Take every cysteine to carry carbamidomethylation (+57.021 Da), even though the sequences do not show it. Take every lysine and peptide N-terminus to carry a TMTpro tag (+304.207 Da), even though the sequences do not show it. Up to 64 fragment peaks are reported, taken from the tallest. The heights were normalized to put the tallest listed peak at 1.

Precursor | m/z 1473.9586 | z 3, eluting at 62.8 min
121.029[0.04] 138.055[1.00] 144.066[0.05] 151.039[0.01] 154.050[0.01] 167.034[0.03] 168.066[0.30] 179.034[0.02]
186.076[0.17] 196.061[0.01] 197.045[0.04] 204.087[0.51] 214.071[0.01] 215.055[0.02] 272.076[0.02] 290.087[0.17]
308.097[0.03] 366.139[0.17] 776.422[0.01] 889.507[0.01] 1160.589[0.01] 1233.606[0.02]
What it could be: no peptide assigned
Neutral mass: 4418.854 Da

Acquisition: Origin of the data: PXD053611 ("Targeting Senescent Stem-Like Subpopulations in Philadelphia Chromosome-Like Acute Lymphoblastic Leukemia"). The specimen is from Mus musculus. Recorded for this sample: run type: fraction series; material: leukemia cells from xenograft; health: CRLF2-rearranged Ph-like B-cell acute lymphoblastic leukemia; treatment: ruxolitinib in vivo; extract: TiO2 phosphopeptide enrichment; mixed channels: ruxolitinib 0, 3, 7, 28, 56 days in two xenograft models; fraction: 15. For digestion, trypsin was used. For these measurements the instrument was Q Exactive HF and fragmentation was done by HCD.